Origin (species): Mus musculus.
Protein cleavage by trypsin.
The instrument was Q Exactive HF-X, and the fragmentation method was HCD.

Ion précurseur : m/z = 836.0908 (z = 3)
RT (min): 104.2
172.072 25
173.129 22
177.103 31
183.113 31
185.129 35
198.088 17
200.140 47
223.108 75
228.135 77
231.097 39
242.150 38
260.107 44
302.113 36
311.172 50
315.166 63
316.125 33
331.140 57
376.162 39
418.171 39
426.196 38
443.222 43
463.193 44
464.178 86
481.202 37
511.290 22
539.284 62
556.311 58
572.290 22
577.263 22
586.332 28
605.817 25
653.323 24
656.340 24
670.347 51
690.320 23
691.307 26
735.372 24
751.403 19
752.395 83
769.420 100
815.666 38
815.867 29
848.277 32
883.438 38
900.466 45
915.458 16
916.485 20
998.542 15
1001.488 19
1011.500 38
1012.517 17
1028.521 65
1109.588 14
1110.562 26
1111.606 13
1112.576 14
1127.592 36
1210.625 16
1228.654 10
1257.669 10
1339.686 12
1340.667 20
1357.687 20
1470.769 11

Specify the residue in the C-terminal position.
Phenylalanine (F).

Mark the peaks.
mz,ion
223.108,y2 +GF
481.202,y5 +SGN
185.129,b2 +LA
443.222,b5 +NSG
556.311,b6 +I
670.347,b7 +N
769.420,b8 +V
900.466,b9 +M
1028.521,b10 +Q
1127.592,b11 +V
1228.654,b12 +T
1357.687,b13 +E
1470.769,b14 +L
376.162,y4-18
463.193,y5-18
464.178,y5-17
577.263,y6-17
690.320,y7-18
691.307,y7-17
426.196,b5-17
539.284,b6-17
653.323,b7-17
751.403,b8-18
752.395,b8-17
883.438,b9-17
1011.500,b10-17
1109.588,b11-18
1110.562,b11-17
1210.625,b12-18
1339.686,b13-18
1340.667,b13-17
172.072,GN internal
200.140,IN-28 internal
228.135,IN internal
231.097,TE internal
242.150,LQ internal
260.107,MQ internal
315.166,SIN internal
316.125,SGNG internal

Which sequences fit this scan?
LANSGINVMQVTELQSINISGNGF
ID confidence: 0.99